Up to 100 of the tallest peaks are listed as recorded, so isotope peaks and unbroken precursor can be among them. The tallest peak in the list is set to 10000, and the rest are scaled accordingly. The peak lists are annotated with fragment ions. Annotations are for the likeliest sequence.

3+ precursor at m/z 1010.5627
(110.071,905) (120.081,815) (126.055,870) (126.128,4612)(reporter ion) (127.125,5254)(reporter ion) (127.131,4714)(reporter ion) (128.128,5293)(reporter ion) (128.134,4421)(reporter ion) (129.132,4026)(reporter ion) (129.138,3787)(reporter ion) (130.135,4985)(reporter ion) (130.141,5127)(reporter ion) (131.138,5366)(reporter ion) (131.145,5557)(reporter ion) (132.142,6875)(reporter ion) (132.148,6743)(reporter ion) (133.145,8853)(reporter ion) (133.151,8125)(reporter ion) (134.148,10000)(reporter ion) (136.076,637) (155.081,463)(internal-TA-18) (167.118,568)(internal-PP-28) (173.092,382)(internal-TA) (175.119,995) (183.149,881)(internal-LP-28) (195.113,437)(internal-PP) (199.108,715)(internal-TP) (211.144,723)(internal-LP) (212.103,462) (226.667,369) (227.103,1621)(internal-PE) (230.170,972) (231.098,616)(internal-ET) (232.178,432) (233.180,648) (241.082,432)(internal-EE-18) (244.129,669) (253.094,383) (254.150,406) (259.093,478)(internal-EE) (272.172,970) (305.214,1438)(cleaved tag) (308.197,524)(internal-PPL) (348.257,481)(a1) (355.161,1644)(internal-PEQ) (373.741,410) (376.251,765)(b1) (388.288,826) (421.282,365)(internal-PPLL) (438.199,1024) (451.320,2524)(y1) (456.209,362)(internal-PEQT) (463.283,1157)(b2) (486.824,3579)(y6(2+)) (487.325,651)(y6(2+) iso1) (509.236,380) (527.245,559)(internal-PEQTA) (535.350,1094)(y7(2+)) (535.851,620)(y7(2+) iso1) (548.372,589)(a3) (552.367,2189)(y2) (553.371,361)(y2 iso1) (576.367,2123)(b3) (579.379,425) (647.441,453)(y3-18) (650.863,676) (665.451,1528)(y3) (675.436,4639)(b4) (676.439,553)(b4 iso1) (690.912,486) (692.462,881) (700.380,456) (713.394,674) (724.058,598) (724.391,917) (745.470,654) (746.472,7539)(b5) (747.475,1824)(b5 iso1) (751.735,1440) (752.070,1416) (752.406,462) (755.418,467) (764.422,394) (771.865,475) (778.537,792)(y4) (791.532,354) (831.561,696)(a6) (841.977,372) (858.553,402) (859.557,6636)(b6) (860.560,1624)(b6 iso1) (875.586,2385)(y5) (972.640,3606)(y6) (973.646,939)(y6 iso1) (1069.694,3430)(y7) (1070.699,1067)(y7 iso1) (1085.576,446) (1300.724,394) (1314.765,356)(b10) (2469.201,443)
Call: (+304.21)-ASLVALPEQTASEEETPPPLLTK(+304.21)
Estimated confidence: confident, 99%
PTMs: a TMTpro tag on the N-terminus and a TMTpro tag on K23 | Monoisotopic mass: 3028.6829 Da | Share of listed intensity explained: 86% | Backbone bonds with an ion: 14 of 22 | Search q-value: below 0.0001 | Organism: Homo sapiens | Neutral mass: 3028.666 Da

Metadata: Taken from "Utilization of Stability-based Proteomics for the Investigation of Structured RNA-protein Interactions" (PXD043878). The sample was obtained from Homo sapiens. Sample details: strain: LNCaP; material: nuclear lysate. The protein sample was treated with trypsin for digestion. The fragmentation method was HCD, and the measurements were made on Orbitrap Exploris 480.